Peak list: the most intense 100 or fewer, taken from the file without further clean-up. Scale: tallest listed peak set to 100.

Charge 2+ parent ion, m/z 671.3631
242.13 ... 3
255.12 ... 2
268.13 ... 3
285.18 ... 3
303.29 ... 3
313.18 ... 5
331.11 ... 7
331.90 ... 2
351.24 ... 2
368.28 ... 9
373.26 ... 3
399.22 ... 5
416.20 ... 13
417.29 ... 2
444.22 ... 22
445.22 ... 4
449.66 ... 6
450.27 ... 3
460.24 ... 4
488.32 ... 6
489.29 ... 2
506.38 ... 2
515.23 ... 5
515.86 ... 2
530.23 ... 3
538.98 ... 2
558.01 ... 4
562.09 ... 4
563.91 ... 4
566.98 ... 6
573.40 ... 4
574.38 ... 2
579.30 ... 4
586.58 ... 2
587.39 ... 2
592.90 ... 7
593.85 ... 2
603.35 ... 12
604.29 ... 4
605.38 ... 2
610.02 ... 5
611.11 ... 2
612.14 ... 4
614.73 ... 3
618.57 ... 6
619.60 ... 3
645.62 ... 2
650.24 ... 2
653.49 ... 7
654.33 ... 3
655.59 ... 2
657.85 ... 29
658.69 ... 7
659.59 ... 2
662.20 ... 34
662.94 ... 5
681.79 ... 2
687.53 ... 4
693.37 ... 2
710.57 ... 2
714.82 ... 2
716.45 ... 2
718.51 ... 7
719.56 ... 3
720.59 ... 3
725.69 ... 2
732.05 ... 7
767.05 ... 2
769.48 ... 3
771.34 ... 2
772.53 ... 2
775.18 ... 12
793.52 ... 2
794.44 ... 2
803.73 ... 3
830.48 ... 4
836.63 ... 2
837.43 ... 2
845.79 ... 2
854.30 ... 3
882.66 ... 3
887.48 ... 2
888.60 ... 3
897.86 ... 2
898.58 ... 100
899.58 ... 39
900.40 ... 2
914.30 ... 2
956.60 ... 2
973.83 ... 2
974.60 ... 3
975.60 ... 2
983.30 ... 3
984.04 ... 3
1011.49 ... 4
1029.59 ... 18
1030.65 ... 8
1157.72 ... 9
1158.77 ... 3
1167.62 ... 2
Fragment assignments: b3 242.13, a4 285.18, y3 331.11, a5 416.20, b5 444.22, b5 isotope 445.22, y4 460.24, y5 573.40, y5 isotope 574.38, parent-H2O^2+ 662.20, b8 769.48, b9 882.66, y8 898.58, y8 isotope 899.58, y9 1029.59, y9 isotope 1030.65, y11 1157.72, y11 isotope 1158.77, b12 1167.62
Peptide: LAGAMPEVLEGVR 99%
Calculated mass: 1340.7122 Da; Bonds covered: 8 of 12; Organism: Chlamydomonas reinhardtii; Precursor neutral mass: 1340.712 Da

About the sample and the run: Sample organism: Chlamydomonas reinhardtii. Experimental condition: run type: fraction series; strain: UTEX 2337 (cell wall-less); material: whole cells; extract: nuclear extract (CelLytic PN kit); method: size exclusion fractionation (BioSep-SEC-s4000), Orbitrap Fusion; fraction: 27. Digested with trypsin. Fragment tolerance: 0.5 m/z.